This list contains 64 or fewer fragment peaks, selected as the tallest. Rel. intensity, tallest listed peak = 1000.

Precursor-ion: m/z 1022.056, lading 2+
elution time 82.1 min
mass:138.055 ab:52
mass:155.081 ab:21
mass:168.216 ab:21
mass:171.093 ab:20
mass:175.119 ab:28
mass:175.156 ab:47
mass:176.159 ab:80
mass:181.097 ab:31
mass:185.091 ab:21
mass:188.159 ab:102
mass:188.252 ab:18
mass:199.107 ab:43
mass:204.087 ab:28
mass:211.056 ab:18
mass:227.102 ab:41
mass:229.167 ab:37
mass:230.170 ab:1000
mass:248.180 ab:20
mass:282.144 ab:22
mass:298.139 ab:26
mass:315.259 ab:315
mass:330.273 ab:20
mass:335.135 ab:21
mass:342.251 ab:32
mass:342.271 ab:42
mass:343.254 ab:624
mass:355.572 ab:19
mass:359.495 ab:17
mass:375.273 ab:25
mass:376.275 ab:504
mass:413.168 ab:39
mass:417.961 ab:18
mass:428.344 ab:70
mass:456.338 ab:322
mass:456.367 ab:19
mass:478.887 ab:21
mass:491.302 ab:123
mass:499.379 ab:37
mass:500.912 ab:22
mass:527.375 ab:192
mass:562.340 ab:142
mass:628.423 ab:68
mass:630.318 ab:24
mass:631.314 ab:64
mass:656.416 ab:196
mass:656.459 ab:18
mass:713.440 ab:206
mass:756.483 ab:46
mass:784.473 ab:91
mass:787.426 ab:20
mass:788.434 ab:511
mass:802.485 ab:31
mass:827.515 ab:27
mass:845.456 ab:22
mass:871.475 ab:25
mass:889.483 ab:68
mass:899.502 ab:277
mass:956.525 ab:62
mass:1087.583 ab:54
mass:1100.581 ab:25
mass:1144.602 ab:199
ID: [+229.1629]-IIAEGAN[+0.9840]GPTTPEADK[+229.1629]
Assignment confidence: confident, 99%
Modified residues: a TMT 6/10/11-plex tag on the N-terminus, deamidation on N7 and a TMT 6/10/11-plex tag on K16; Explained intensity: 85%; Backbone bonds with an ion: 13 of 15; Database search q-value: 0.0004; Order not shown by the fragments: P9-T10, P12-E13
Annotated peaks: 230.170 is intact tag | 343.254 is b1 | 788.434 is y5 | 376.275 is y1 | 456.338 is b2 | 315.259 is a1 | 899.502 is b7 | 713.440 is b5 | 1144.602 is y9 | 656.416 is b4 | 527.375 is b3 | 562.340 is y3 | 491.302 is y2 | 784.473 is b6 | 428.344 is a2 | 889.483 is y6 | 628.423 is a4 | 956.525 is b8 | 1087.583 is y8 | 756.483 is a6 | 199.107 is internal PT | 227.102 is internal PE | 413.168 is internal PEAD | 499.379 is a3 | 181.097 is internal PT-18 | 298.139 is internal PEA | 871.475 is y6-18 | 630.318 is y10^2+ | 155.081 is internal GP

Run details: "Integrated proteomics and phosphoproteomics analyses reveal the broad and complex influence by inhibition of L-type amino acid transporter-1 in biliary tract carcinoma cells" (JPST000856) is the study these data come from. Sample organism: Homo sapiens. Recorded for this sample: strain: KKU-213; material: biliary tract cancer cells; extract: whole proteome. Protease used: trypsin. Measurements were performed with Q Exactive as the instrument.